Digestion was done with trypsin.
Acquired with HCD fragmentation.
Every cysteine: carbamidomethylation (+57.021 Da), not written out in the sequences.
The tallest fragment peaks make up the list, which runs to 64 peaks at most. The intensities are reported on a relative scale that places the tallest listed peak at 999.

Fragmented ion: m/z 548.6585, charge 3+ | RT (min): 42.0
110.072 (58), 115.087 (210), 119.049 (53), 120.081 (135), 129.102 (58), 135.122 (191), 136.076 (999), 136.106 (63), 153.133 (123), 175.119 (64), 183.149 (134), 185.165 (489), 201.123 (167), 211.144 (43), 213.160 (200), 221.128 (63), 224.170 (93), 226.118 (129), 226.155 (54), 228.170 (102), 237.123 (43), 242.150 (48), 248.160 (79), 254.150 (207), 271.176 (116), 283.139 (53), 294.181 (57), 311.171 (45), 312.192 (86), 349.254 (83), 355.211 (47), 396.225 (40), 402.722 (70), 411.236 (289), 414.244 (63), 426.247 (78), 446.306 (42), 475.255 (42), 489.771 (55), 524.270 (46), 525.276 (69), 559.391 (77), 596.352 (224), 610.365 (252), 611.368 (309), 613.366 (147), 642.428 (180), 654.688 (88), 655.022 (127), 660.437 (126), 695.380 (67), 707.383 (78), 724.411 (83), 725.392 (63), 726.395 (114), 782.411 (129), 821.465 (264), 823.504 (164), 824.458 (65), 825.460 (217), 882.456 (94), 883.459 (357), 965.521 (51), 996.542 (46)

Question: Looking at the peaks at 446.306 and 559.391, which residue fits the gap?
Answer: Between the peaks lies a gap of 113.085, matching leucine or isoleucine (L/I), for which the residue mass is 113.084.

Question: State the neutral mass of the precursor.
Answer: With 1.00728 as the proton mass, (m/z − 1.00728) × 3 = 1642.954 Da.

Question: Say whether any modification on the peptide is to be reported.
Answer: Yes, as follows: a heavy SILAC label on K1 and a heavy SILAC label on K15.

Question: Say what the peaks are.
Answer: 135.122 [y1-H2O], 136.076 [immonium Y], 136.106 [y1-NH3], 153.133 [y1], 224.170 [y2], 242.150 [int. GLA], 283.139 [int. PQG], 294.181 [int. LTP-H2O], 312.192 [int. LTP], 349.254 [b3], 355.211 [y3], 396.225 [int. PQGL], 402.722 [y8-NH3++], 411.236 [y8++], 426.247 [y4], 446.306 [b4], 475.255 [int. PITY], 559.391 [b5], 596.352 [y6], 642.428 [b6-H2O], 660.437 [b6], 707.383 [y7-NH3], 724.411 [y7], 821.465 [y8], 823.504 [b7]

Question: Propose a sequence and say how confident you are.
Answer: K(+6.02)LTPITYPQGLAMAK(+6.02)
Confidence: 0.99
Lower-ranked matches: none found

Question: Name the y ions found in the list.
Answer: y1, y2, y3, y4, y6, y7 and y8.

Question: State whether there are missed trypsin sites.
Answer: Missed sites: 0.

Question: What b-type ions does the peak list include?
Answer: b3, b4, b5, b6 and b7.

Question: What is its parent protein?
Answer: Ras-related C3 botulinum toxin substrate 1 (Rac1, P63001), residues 133 to 147.